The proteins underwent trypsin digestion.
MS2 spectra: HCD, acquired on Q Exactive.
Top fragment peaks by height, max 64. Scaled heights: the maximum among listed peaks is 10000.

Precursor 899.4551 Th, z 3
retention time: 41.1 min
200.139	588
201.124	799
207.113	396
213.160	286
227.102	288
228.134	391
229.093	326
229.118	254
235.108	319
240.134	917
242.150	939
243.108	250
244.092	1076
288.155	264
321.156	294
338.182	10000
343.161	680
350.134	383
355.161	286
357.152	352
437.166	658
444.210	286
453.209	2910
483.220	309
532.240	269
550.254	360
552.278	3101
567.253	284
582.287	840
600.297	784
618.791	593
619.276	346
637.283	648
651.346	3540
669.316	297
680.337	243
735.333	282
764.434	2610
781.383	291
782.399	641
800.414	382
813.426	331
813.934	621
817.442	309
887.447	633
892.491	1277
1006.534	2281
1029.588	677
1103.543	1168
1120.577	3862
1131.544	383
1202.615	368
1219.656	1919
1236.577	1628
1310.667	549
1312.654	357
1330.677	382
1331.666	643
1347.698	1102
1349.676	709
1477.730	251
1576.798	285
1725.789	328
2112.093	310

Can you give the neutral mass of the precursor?
2695.343 Da = 3 × (m/z − 1.00728).

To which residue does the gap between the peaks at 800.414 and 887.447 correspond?
The gap equals 87.033 and corresponds to serine (S), which has a residue mass of 87.032.

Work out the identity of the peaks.
338.182 = y2 +YR; 453.209 = y3 +D; 552.278 = y4 +V; 651.346 = y5 +V; 764.434 = y6 +L; 892.491 = y7 +Q; 1006.534 = y8 +N; 1120.577 = y9 +N; 1219.656 = y10 +V; 1347.698 = y11 +Q; 600.297 = b5; 800.414 = b7 +SL; 887.447 = b8 +S; 1236.577 = b11 +FSD; 618.791 = b11²⁺; 1477.730 = b13 +IQ; 1576.798 = b14 +V; 321.156 = y2-NH3; 1202.615 = y10-NH3; 1330.677 = y11-NH3; 240.134 = b2-H2O; 355.161 = b3-H2O; 483.220 = b4-H2O; 582.287 = b5-H2O; 669.316 = b6-H2O; 782.399 = b7-H2O; 1103.543 = b10-H2O; 200.139 = int. QV-CO; 201.124 = int. SL; 207.113 = int. SF-CO; 213.160 = int. LV; 228.134 = int. QV; 229.093 = int. NN; 229.118 = int. DI; 235.108 = int. SF; 242.150 = int. IQ; 243.108 = int. NQ; 244.092 = int. DQ; 288.155 = int. SLS; 343.161 = int. DQV; 350.134 = int. FSD; 357.152 = int. NNQ; 437.166 = int. SFSD; 444.210 = int. SDIQ

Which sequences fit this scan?
  EKDQVSLSFSDIQVNNQLVVDYR - 0.99

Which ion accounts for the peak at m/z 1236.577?
The signal at m/z 1236.577 is annotated b11: the first 11 residues (EKDQVSLSFSD), charge 1+.

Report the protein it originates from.
non-specific protein-tyrosine kinase (Cthe_1363, A3DF66, Acetivibrio thermocellus), residues 59 to 81.

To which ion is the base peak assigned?
Identity of m/z 338.182: y2 - the last 2 residues (YR), charge 1+.